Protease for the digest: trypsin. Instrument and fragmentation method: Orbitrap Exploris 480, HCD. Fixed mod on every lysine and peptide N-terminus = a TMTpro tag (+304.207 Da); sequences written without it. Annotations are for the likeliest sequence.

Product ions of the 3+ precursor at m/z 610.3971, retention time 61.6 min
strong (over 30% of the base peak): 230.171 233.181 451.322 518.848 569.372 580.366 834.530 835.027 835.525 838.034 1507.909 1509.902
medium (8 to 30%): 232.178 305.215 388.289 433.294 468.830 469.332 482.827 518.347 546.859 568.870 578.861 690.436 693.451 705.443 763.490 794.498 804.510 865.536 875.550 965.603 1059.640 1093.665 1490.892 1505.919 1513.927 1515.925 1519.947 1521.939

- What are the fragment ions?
  305.215 = whole tag; 433.294 = b2++; 451.322 = y1; 482.827 = b3++; 518.347 = b4++; 568.870 = b5++; 580.366 = y2; 693.451 = y3; 794.498 = y4; 865.536 = y5

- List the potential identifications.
  KQVATIEK (0.99)